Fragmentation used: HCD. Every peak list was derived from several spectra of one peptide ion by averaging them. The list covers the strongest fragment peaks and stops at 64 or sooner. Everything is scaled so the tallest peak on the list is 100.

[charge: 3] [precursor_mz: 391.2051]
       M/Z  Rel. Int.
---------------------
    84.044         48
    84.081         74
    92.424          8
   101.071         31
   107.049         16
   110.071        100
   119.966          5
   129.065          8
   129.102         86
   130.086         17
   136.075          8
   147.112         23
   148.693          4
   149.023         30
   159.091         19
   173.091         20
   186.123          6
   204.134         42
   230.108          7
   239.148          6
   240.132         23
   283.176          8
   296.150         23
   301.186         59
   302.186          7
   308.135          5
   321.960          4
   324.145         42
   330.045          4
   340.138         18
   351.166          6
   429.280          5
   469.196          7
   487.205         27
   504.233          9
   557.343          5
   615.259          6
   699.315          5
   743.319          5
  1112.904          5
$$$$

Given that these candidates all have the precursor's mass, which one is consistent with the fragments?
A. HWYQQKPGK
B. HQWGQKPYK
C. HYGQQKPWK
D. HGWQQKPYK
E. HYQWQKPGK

A
A count of matched b and y ions gives 10 for A, 1 for B, 1 for C, 1 for D and 8 for E.

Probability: 0.99
What each peak is: 147.112 is y1; 204.134 is y2; 301.186 is y3; 429.280 is y4; 557.343 is y5; 324.145 is b2; 487.205 is b3; 615.259 is b4; 308.135 is b4^2; 743.319 is b5; 129.102 is y1-H2O; 130.086 is y1-NH3; 186.123 is y2-H2O; 283.176 is y3-H2O; 469.196 is b3-H2O; 296.150 is a2; 84.044 is imm(Q-NH3); 84.081 is imm(K-NH3); 101.071 is imm(Q); 110.071 is imm(H); 136.075 is imm(Y); 159.091 is imm(W); 302.186 is y3 M+1